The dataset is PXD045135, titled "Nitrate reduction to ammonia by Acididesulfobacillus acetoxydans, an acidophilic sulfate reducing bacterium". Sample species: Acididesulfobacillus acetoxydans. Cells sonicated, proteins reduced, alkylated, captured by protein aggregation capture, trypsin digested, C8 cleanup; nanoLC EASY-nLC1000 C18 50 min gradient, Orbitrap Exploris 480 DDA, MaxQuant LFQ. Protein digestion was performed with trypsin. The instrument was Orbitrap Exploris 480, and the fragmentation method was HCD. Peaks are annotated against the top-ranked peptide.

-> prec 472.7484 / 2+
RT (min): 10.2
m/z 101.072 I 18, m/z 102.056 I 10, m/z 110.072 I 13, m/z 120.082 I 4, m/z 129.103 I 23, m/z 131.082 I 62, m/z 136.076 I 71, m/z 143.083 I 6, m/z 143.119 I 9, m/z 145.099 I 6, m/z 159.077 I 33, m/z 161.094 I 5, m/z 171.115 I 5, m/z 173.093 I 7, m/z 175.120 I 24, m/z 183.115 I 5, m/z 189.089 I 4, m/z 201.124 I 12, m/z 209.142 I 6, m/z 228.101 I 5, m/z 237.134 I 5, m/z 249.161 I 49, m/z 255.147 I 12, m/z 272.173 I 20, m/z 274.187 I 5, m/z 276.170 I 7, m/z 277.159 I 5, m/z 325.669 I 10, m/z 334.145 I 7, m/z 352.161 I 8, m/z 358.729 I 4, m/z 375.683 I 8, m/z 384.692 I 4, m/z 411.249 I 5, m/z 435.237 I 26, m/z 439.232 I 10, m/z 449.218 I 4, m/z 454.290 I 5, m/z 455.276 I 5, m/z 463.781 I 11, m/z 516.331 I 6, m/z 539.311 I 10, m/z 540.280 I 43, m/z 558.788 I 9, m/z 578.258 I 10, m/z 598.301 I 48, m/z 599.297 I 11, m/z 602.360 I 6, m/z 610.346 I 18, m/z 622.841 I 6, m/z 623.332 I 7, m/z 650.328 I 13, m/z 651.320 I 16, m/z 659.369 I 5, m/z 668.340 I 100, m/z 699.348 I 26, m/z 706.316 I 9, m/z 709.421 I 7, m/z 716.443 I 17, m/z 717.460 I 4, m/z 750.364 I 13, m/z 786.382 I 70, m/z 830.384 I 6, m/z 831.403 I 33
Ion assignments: {"immonium Q": 101.072, "immonium Y": 136.076, "y1": 175.120, "a2": 249.161, "y2": 276.170, "b2": 277.159, "y5-H2O^2": 325.669, "y3": 439.232, "y4": 540.280, "y5-H2O": 650.328, "b5-H2O": 651.320, "y5": 668.340, "y6": 831.403}
Peptide: LYQTYTR (prob. 99%)
Mods: none | Chemical formula: C43H65N11O13 | Monoisotopic mass: 943.4763 Da | Error: +6.3 ppm | Explained intensity: 39% | Bonds covered: 6 of 6 | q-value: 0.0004 | Protein: Rqc2 homolog RqcH (rqcH, A0A8S0W9S4) | Residues: 234-240
Probably mixed in: HVDPEQVAQHVR, charge 3, m/z 472.25; its peaks: b2 237.134, y2 274.187, b3 352.161, y3 411.249, b4 449.218, y4 539.311, b5 578.258, y5 610.346, b6 706.316